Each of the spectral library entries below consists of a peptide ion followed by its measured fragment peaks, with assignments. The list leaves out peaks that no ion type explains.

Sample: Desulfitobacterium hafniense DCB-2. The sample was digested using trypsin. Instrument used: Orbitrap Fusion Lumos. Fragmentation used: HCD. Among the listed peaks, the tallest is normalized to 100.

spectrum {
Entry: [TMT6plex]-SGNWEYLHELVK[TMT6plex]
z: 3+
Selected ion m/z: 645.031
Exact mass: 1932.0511
 mass/charge          int          ion
     102.056            7        imm E
     110.072           69        imm H
     136.077           46        imm Y
     159.093           13        imm W
     223.157            3 internal-LH-CO
     230.172           27  cleaved tag
     239.116            9 internal-HE-CO
     249.100            6 internal-HE-H2O
     251.152            8  internal-LH
     267.111           17  internal-HE
     317.205            4           b1
     362.185            8 internal-LHE-H2O
     374.227            4           b2
     376.279           48           y1
     380.196            9 internal-LHE
     414.217            2 internal-YLH
     427.772           13         y5++
     460.276            5           a3
     475.348           40           y2
     479.265            2 internal-HELV
     488.271           33           b3
     543.260            2 internal-EYLH
     588.433           50           y3
     608.806            7         b8++
     673.328            9         b9++
     674.349           29           b4
     699.467            8       y4-H2O
     717.477           53           y4
     775.400           18           a5
     786.370            2       b5-NH3
     803.395          100           b5
     854.537           24           y5
     938.464           21           a6
     948.449            2       b6-H2O
     949.439            2       b6-NH3
     966.460           69           b6
     967.621            5           y6
    1051.549            9           a7
    1079.545           42           b7
    1130.688            2           y7
    1131.689            2       y7 13C
}
Certainty: 99%

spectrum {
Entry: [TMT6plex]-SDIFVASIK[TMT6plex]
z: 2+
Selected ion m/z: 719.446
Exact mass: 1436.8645
 mass/charge          int          ion
     230.172          100  cleaved tag
     376.279           45           y1
     432.233           89           b2
     489.362           15           y2
     545.317           37           b3
     576.396           14           y3
     647.433           26           y4
     664.392           12           a4
     692.388           67           b4
     746.504           19           y5
     791.456           33           b5
     862.493           32           b6
     893.572           22           y6
     931.517           19       b7-H2O
     949.527           17           b7
    1006.656           14           y7
}
Certainty: 99%

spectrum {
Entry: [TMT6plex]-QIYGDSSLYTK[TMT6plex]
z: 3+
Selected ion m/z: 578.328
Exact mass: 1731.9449
 mass/charge          int          ion
     136.077           81        imm Y
     173.057            4  internal-GD
     221.093            3  internal-YG
     230.172           30  cleaved tag
     237.125            5 internal-YT-CO
     265.120            3  internal-YT
     311.694            2     y3-H2O++
     330.236            5           a1
     336.121            8 internal-YGD
     358.232           33           b1
     376.279           48           y1
     443.321            9           a2
     459.316            4       y2-H2O
     471.316           60           b2
     477.327          100           y2
     606.386            4           a3
     622.381           16       y3-H2O
     634.381           31           b3
     640.392           80           y3
     691.403           16           b4
     753.477            8           y4
     806.431           47           b5
     840.512            4           y5
     865.469            5           a6
     875.452           14       b6-H2O
     893.463           21           b6
     952.501           16           a7
     962.485           45       b7-H2O
     980.496           37           b7
    1065.586            5           a8
    1066.589            5       a8 13C
    1075.569            4       b8-H2O
    1093.582            9           b8
}
Certainty: 99%

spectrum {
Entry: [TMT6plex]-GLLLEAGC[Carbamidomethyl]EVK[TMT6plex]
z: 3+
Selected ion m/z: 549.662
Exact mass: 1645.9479
 mass/charge          int          ion
     102.056           16        imm E
     133.044           18   imm C(cam)
     190.066            3 internal-GC[Carbamidomethyl]-CO
     218.061            9 internal-GC[Carbamidomethyl]
     230.172           18  cleaved tag
     243.136            5  internal-LE
     262.088            6 internal-C[Carbamidomethyl]E-CO
     287.194            7           b1
     289.099            3 internal-AGC[Carbamidomethyl]
     290.083           10 internal-C[Carbamidomethyl]E
     347.105            5 internal-GC[Carbamidomethyl]E
     359.253            2       y1-NH3
     372.284           11           a2
     373.711            3     y4-H2O++
     376.279           96           y1
     382.716            2         y4++
     400.280           37           b2
     475.349           77           y2
     485.370           11           a3
     513.365          100           b3
     586.382           15       y3-H2O
     598.455            7           a4
     604.393           49           y3
     626.450           81           b4
     727.498           14           a5
     755.493           92           b5
     764.424           15           y4
     798.536            3           a6
     821.446           18           y5
     826.531           20           b6
     865.543            2       b7-H2O
     883.553           21           b7
     892.484            6           y6
    1015.589            3           a8
    1043.586            3           b8
    1172.628            2           b9
    1173.631            3       b9 13C
}
Certainty: 99%

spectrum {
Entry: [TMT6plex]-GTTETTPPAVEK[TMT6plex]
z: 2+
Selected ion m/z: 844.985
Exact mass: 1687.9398
 mass/charge          int          ion
     169.098            6  internal-PA
     230.172           89  cleaved tag
     259.199            5           a1
     266.152           14 internal-PPA
     268.167            5 internal-PAV
     287.194           20           b1
     360.248           13           a2
     365.221           17 internal-PPAV
     376.279           50           y1
     388.243           23           b2
     435.272            5         y6++
     461.296           10           a3
     489.291           20           b3
     494.265           12 internal-PPAVE
     505.323           37           y2
     590.340           25           a4
     600.324            5       b4-H2O
     604.392           22           y3
     618.335           52           b4
     675.430           12           y4
     691.388           20           a5
     701.373           14       b5-H2O
     719.383           50           b5
     772.483           41           y5
     792.437           28           a6
     802.421           19       b6-H2O
     820.431           54           b6
     869.536          100           y6
     970.585            9           y7
    1071.633            7           y8
    1085.576            6           b9
}
Certainty: 99%

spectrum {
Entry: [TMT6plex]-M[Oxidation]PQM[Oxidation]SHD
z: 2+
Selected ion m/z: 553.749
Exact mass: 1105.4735
 mass/charge          int          ion
     110.072          100        imm H
     230.172           19  cleaved tag
     253.095           10       y2-H2O
     271.106           50           y2
     340.129            4       y3-H2O
     358.139           14           y3
     377.209           26           b1
     441.177            6     y4-CH4SO
     521.750           25 precursor-CH4SO++
     538.324           31     b3-CH4SO
     574.328            5           a3
     602.322           13           b3
     666.289           13     y6-CH4SO
     685.360           16     b4-CH4SO
     730.290            5           y6
     749.360            4           b4
     772.393           19     b5-CH4SO
     836.390            6           b5
}
Certainty: 98%